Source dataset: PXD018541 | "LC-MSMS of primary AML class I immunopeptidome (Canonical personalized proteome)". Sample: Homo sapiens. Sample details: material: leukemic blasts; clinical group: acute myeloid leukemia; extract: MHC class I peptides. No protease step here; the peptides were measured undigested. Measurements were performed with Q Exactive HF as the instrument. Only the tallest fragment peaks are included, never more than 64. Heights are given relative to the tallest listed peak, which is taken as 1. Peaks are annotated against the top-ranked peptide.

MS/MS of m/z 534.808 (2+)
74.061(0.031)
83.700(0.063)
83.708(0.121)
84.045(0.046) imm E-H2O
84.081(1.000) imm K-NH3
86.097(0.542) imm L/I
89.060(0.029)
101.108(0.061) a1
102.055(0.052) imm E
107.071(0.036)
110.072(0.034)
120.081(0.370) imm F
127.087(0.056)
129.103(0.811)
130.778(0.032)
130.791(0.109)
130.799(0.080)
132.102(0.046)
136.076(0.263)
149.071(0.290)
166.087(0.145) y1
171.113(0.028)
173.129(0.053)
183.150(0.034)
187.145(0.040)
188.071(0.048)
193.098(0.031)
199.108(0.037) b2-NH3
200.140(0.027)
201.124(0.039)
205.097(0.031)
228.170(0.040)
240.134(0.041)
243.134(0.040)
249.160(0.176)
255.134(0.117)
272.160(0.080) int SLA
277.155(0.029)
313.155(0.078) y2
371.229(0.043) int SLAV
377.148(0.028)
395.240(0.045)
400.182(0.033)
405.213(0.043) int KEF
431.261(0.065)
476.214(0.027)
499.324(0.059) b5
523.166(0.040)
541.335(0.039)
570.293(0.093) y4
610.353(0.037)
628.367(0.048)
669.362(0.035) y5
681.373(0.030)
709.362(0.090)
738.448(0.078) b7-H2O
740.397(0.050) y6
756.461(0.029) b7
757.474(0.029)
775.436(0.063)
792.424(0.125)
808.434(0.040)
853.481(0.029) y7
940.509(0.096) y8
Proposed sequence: KSLAVKEFF (prob. 98%)
Modified residues: none; Elemental formula: C52H81N11O13; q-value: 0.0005; Species: Homo sapiens